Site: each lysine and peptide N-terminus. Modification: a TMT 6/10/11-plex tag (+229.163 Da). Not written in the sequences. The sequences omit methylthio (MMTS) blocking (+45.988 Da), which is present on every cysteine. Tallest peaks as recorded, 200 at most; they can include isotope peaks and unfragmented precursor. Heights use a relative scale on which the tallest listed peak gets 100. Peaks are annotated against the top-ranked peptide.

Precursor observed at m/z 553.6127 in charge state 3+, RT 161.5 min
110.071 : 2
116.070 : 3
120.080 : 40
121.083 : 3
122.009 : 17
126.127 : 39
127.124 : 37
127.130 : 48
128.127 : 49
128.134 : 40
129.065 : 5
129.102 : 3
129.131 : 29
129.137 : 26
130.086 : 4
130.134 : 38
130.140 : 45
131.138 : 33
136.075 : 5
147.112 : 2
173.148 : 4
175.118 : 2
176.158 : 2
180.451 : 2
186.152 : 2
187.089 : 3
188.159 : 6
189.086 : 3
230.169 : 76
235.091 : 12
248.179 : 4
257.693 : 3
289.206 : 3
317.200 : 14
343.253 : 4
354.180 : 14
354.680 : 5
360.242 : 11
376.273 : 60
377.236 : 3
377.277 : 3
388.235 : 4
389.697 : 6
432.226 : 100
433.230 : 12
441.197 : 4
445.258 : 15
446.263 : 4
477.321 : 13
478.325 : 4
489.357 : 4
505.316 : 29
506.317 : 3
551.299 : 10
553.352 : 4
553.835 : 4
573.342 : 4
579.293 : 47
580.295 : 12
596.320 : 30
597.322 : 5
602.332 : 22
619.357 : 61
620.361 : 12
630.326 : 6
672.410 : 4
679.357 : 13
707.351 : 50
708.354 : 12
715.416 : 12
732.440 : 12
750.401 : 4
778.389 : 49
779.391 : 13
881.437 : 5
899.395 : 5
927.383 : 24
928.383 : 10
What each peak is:
* 120.080 = imm. F
* 121.083 = imm. F iso1
* 126.127 = reporter ion
* 127.124 = reporter ion
* 127.130 = reporter ion
* 128.127 = reporter ion
* 128.134 = reporter ion
* 129.131 = reporter ion
* 129.137 = reporter ion
* 130.134 = reporter ion
* 130.140 = reporter ion
* 131.138 = reporter ion
* 230.169 = tag ion
* 289.206 = a1
* 317.200 = b1
* 376.273 = y1
* 377.277 = y1 iso1
* 432.226 = b2
* 433.230 = b2 iso1
* 505.316 = y2
* 506.317 = y2 iso1
* 551.299 = a3
* 579.293 = b3
* 580.295 = b3 iso1
* 602.332 = y3-NH3
* 619.357 = y3
* 620.361 = y3 iso1
* 679.357 = a4
* 707.351 = b4
* 708.354 = b4 iso1
* 715.416 = y4-NH3
* 732.440 = y4
* 778.389 = b5
* 779.391 = b5 iso1
* 881.437 = y5
* 899.395 = a6
* 927.383 = b6
* 928.383 = b6 iso1
Interpretation: SDFQACLNEK
Estimated confidence: 99%
Competing matches: -
Modifications: only the fixed ones; Elemental formula: C65[13C]8H117N15[15N]2O22S2; Matched intensity: 82%; Observed mass: 1657.816 Da; Order not fixed by the main ion series: none

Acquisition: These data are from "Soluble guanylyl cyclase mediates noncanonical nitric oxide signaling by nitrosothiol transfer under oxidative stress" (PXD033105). Organisms in this study: Mus musculus and Rattus norvegicus. Proteins were digested with trypsin. MS used: Q Exactive HF.